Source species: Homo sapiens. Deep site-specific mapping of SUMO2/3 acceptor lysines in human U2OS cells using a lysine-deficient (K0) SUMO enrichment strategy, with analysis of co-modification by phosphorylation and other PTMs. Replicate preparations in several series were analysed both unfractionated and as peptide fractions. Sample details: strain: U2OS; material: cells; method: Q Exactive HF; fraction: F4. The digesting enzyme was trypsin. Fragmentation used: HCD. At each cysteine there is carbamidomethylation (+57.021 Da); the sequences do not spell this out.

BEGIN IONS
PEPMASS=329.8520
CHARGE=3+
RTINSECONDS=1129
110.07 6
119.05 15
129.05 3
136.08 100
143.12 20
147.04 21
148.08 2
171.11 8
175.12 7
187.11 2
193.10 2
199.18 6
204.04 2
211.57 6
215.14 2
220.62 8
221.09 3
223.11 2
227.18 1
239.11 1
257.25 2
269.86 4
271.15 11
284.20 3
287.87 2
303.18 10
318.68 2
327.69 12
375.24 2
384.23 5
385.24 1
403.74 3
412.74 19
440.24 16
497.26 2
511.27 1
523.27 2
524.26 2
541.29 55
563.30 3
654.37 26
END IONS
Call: YGLITHQR (confident, 99%)
Monoisotopic mass: 986.5298 Da
Precursor mass error: +4.5 ppm
Bond coverage: 7 of 7
Taxon: Homo sapiens
Measured neutral mass: 986.534 Da
Order not shown by the fragments: none
Annotation: 175.12 [y1+], 303.18 [y2+], 440.24 [y3+], 220.62 [y3++], 541.29 [y4+], 271.15 [y4++], 654.37 [y5+], 327.69 [y5++], 384.23 [y6++], 412.74 [y7++], 221.09 [b2+], 523.27 [y4-H2O+], 524.26 [y4-NH3+], 318.68 [y5-H2O++], 403.74 [y7-H2O++], 193.10 [a2+], 143.12 [internal GL-CO], 171.11 [internal GL], 199.18 [internal LI-CO], 215.14 [internal IT], 227.18 [internal LI], 239.11 [internal TH], 284.20 [internal GLI], 385.24 [internal GLIT], 110.07 [imm(H)], 136.08 [imm(Y)]